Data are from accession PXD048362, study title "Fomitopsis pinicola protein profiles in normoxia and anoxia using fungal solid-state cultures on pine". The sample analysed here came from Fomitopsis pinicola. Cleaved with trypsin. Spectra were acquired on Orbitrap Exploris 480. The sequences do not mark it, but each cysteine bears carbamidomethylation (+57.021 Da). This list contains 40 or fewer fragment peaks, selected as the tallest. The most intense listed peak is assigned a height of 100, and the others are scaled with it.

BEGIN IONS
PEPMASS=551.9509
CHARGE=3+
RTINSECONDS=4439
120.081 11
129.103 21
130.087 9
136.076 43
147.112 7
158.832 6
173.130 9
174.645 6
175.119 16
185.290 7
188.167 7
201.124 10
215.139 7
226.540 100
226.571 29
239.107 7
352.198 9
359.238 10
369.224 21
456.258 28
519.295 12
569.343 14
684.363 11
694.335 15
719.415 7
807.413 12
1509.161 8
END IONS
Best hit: WHIDAALYDLSPPR - 0.99
PTMs: none
Molecular formula: C77H112N20O21
Calculated mass: 1652.8311 Da
Share of listed intensity explained: 38%
Bonds covered: 7 of 13
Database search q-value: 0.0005
Protein match: TauD/TfdA-like domain-containing protein (FOMPIDRAFT_1026099, S8DQ07)
Location: 153-166
Order not shown by the fragments: W1-A6
Fragment assignments: 175.119 -> y1 | 369.224 -> y3 | 456.258 -> y4 | 569.343 -> y5 | 684.363 -> y6 | 694.335 -> b6 | 807.413 -> b7 | 352.198 -> y3-NH3 | 136.076 -> immonium Y